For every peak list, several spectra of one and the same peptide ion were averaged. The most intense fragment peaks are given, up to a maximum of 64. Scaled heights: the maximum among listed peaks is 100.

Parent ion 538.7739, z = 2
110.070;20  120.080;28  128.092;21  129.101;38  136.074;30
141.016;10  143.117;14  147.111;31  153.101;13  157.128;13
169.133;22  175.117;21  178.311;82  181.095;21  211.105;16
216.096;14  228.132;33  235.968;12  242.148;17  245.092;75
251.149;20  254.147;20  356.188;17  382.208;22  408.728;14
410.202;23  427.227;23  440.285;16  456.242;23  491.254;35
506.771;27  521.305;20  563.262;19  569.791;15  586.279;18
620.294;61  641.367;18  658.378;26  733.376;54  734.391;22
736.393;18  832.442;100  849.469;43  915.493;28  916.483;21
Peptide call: PM(+15.99)VIEQTSR
Conf.: almost certain, 99%
Modified residues: oxidation on M2 | Elemental formula: C44H77N13O16S | Calculated monoisotopic mass: 1075.5332 Da | Matched intensity: 39% | Source protein: ATP-dependent Clp protease proteolytic subunit (clpP, P0A6G7) | Residues: 18-26 | Organism: Escherichia coli | Residues the ladder does not order: P1-M2, Q6-S8
Identified fragments:
y1: 175.12
b2-CH4SO: 181.10
b2: 245.09
y4: 491.25
precursor-CH4SO(2+): 506.77
b5: 586.28
y5: 620.29
y6: 733.38
y6+i: 734.39
y7: 832.44
y8-CH4SO: 915.49
y8-CH4SO+i: 916.48

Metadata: Sample origin: Escherichia coli. Precursors were fragmented using HCD.